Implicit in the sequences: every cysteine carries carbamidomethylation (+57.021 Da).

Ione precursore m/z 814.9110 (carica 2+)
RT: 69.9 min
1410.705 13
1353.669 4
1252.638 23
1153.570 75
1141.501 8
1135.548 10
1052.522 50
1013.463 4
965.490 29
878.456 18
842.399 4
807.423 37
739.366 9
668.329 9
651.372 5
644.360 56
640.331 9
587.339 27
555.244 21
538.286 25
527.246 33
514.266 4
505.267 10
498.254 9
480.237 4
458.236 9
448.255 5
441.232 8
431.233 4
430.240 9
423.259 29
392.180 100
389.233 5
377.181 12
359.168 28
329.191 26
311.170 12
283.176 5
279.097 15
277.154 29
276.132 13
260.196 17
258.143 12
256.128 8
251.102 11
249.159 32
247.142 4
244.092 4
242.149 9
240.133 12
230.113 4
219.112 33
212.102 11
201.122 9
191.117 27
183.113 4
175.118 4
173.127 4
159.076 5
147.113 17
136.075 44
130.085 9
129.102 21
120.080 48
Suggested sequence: FAGTVTSSAYGPTLEK
Estimated confidence: firm, 99%
Competing matches: n/a
Monoisotopic mass: 1627.8094 Da
Share of listed intensity explained: 57%
Cleavages seen: 12 of 15
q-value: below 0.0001
Precursor neutral mass: 1627.807 Da
Fragment ions:
1410.705 13 y14
1353.669 4 b14
1252.638 23 y12
1153.570 75 y11
1141.501 8 unassigned
1135.548 10 unassigned
1052.522 50 y10
1013.463 4 unassigned
965.490 29 y9
878.456 18 y8
842.399 4 unassigned
807.423 37 y7
739.366 9 unassigned
668.329 9 unassigned
651.372 5 unassigned
644.360 56 y6
640.331 9 unassigned
587.339 27 y5
555.244 21 unassigned
538.286 25 unassigned
527.246 33 unassigned
514.266 4 unassigned
505.267 10 unassigned
498.254 9 unassigned
480.237 4 unassigned
458.236 9 b5-H2O
448.255 5 unassigned
441.232 8 int(PTLE)
431.233 4 unassigned
430.240 9 unassigned
423.259 29 unassigned
392.180 100 unassigned
389.233 5 unassigned
377.181 12 b4
359.168 28 b4-H2O
329.191 26 unassigned
311.170 12 unassigned
283.176 5 unassigned
279.097 15 unassigned
277.154 29 unassigned
276.132 13 b3
260.196 17 unassigned
258.143 12 y2-H2O
256.128 8 int(GPT)
251.102 11 unassigned
249.159 32 unassigned
247.142 4 unassigned
244.092 4 unassigned
242.149 9 unassigned
240.133 12 unassigned
230.113 4 int(AGT)
219.112 33 b2
212.102 11 int(AGT-H2O)
201.122 9 int(TV)
191.117 27 a2
183.113 4 int(TV-H2O)
175.118 4 unassigned
173.127 4 int(TV-CO)
159.076 5 int(GT)
147.113 17 y1
136.075 44 imm. Y
130.085 9 y1-NH3
129.102 21 y1-H2O
120.080 48 imm. F

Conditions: Source organism: Mytilus edulis. Sample details: material: digestive gland mitochondria; extract: phosphoprotein enrichment; treatment: normoxic control. Proteins were proteolysed with trypsin. Instrument used: Q Exactive.